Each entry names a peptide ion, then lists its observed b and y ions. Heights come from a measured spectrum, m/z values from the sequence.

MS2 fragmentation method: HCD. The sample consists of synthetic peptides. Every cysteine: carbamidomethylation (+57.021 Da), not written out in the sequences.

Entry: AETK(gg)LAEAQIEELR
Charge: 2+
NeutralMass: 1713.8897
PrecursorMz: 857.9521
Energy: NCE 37
productMz: [175.119,201.087,288.203,302.135,417.246,544.273,546.288,657.357,659.372,728.394,787.431,857.436,858.468,987.511,1058.548,1171.632,1413.770,1514.817]
relInt: [17,16,24,3,11,3,11,4,12,1,12,2,47,40,100,69,6,3]
assignment: ["y1","b2","y2","b3","y3","b4","y4","b5","y5","b6","y6","b7","y7","y8","y9","y10","y11","y12"]

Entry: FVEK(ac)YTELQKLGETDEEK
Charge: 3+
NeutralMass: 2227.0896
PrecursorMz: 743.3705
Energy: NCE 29
productMz: [147.113,247.144,276.155,376.187,405.198,520.225,524.761,588.791,621.273,645.333,709.356,709.854,750.315,760.378,807.337,810.403,841.910,920.421,926.962,991.484,1041.018,1041.499,1048.516,1176.574,1289.658,1418.701,1519.749,1682.812]
relInt: [14,46,16,7,10,7,8,2,11,10,2,13,6,42,53,2,69,38,48,100,12,15,24,11,9,3,7,5]
assignment: ["y1","b2","y2","b3","y3","y4","y9++","y10++","y5","y11++","b5","y12++","y6","y13++","y7","b6","y14++","y8","y15++","y16++","y17++","b17++","y9","y10","y11","y12","y13","y14"]

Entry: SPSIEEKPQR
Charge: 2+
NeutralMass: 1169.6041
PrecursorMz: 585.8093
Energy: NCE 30
productMz: [175.119,272.124,303.178,385.208,393.709,400.230,450.251,514.251,528.325,542.293,643.293,657.368,771.388,786.410,899.495]
relInt: [10,10,2,11,8,55,15,8,32,41,6,50,2,100,35]
assignment: ["y1","b3","y2","b4","y6++","y3","y7++","b5","y4","y9++","b6","y5","b7","y6","y7"]

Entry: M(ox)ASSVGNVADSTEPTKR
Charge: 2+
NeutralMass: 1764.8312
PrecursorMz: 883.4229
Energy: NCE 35
productMz: [175.119,219.080,303.214,306.112,393.144,404.262,492.212,501.314,552.288,630.357,637.820,663.277,687.355,730.871,731.405,762.345,774.387,809.905,818.437,933.464,1004.501,1103.569,1217.612,1274.634,1373.702,1460.734,1547.766,1618.803]
relInt: [26,85,6,24,10,1,4,70,1,12,6,3,4,3,11,4,5,1,69,39,90,29,21,100,17,16,10,1]
assignment: ["y1","b2","y2","b3","b4","y3","b5","y4","y10++","y5","y12++","b7","y13++","y14++","y6","b8","y15++","y16++","y7","y8","y9","y10","y11","y12","y13","y14","y15","y16"]

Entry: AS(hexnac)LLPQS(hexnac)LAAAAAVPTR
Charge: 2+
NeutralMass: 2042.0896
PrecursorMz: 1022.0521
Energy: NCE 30
productMz: [175.119,373.219,472.288,543.325,614.362,685.399,756.436,827.473,940.557,1455.780]
relInt: [5,99,23,19,14,28,37,62,44,100]
assignment: ["y1","y3","y4","y5","y6","y7","y8","y9","y10","y13"]

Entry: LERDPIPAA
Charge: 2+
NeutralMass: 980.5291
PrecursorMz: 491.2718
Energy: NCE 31
productMz: [161.092,243.134,257.635,258.145,306.161,362.703,399.235,411.229,514.262,611.315,724.399,739.410,892.489]
relInt: [4,1,3,74,5,1,4,4,14,15,100,1,1]
assignment: ["y2","b2","b4++","y3","b5++","b6++","b3","b7++","b4","b5","b6","y7","b8"]

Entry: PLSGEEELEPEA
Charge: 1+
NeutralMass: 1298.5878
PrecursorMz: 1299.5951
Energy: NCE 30
productMz: [211.144,298.176,316.150,355.198,484.240,613.283,742.325,855.409,984.452]
relInt: [15,20,30,8,49,51,100,64,89]
assignment: ["b2","b3","y3","b4","b5","b6","b7","b8","b9"]

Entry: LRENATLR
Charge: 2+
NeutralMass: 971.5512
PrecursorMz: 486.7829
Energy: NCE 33
productMz: [175.119,399.235,513.278,574.331,584.315,685.363,703.373,798.447]
relInt: [100,13,13,27,27,47,33,27]
assignment: ["y1","b3","b4","y5","b5","b6","y6","b7"]

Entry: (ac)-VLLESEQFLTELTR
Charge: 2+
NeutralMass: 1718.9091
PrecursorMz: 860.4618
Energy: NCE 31
productMz: [175.119,255.170,276.167,368.254,389.251,497.297,518.293,584.329,619.341,713.372,732.425,789.922,841.430,879.493,988.499,1007.552,1101.583,1136.595,1223.627,1352.669,1465.753]
relInt: [13,100,22,56,28,32,25,7,44,5,31,1,3,36,17,30,1,17,52,35,6]
assignment: ["y1","b2","y2","b3","y3","b4","y4","b5","y5","b6","y6","y13++","b7","y7","b8","y8","b9","y9","y10","y11","y12"]

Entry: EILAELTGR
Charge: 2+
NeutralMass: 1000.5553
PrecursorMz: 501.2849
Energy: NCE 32
productMz: [175.119,232.140,243.134,333.188,356.218,380.222,427.255,446.272,575.315,646.352,759.436]
relInt: [5,9,35,24,5,2,2,48,72,100,90]
assignment: ["y1","y2","b2","y3","b3","y7++","b4","y4","y5","y6","y7"]

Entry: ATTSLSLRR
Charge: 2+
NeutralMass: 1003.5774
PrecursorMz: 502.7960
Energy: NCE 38
productMz: [173.092,175.119,331.220,416.754,467.277,531.336,561.288,644.420,731.452,830.473,832.500]
relInt: [16,100,4,14,14,10,4,5,12,8,6]
assignment: ["b2","y1","y2","y7++","y8++","y4","b6","y5","y6","b8","y7"]

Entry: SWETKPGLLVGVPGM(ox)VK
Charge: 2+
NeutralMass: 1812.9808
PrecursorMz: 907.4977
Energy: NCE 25
productMz: [274.119,403.161,504.209,547.291,632.304,655.897,703.381,706.421,770.942,802.449,899.462,915.533,1012.546,1111.615,1182.692,1267.704]
relInt: [30,22,33,59,11,7,19,15,11,7,7,11,4,7,100,26]
assignment: ["b2","b3","b4","y5","b5","y13++","y7","y14++","y15++","y8","b8","y9","b9","b10","y12","b12"]